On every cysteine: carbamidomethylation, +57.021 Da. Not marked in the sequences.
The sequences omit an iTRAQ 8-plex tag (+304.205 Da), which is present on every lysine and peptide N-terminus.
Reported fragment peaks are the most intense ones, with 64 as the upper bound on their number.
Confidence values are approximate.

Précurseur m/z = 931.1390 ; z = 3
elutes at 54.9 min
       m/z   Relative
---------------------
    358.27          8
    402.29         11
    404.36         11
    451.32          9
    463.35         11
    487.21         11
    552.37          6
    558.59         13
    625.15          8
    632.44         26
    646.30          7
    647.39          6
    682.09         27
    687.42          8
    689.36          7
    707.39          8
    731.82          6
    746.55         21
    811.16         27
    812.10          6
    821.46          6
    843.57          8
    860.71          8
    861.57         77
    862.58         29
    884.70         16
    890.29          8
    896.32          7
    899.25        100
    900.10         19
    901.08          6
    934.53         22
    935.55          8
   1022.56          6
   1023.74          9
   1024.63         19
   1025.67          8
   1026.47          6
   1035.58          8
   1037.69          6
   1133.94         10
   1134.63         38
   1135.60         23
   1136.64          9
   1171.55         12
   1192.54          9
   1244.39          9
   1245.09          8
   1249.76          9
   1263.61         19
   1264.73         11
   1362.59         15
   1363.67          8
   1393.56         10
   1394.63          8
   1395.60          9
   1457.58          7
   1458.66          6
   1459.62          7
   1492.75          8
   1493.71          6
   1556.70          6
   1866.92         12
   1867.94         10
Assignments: {"y1": 451.32, "y5++": 463.35, "y2": 552.37, "b8++": 632.44, "b9++": 682.09, "b3-H2O": 689.36, "b3": 707.39, "b10++": 746.55, "b11++": 811.16, "b4": 821.46, "b12++": 884.70, "b5": 934.53, "b5 13C": 935.55, "y6": 1024.63, "y6 13C": 1025.67, "b6": 1035.58, "b7": 1134.63, "b7 13C": 1135.60, "y7": 1171.55, "b8": 1263.61, "b8 13C": 1264.73, "b9": 1362.59, "b9 13C": 1363.67, "b13": 1866.92, "b13 13C": 1867.94}
Call: NCQNITVEVEEFVPEM(ox)TK (0.99)
Elemental formula: C106[13C]14H195N29[15N]2O40S2
Theoretical neutral mass: 2790.4029 Da
Intensity explained: 43%
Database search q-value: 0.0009
Protein: Dedicator of cytokinesis 11 (Dock11, A0A0G2JV16)
Position in protein: 614-631
Precursor neutral mass: 2790.395 Da
Residues whose order the peaks leave open: N1-Q3, P14-M16

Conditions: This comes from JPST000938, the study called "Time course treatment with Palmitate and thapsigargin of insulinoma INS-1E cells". Organism(s): Rattus rattus. Recorded for this sample: material: INS-1E insulinoma cells; strain: INS-1E. The peptides result from digestion with trypsin. The fragmentation method was CID, and the measurements were made on LTQ Orbitrap Velos. Fragment masses are of low resolution, good to about 0.5 m/z.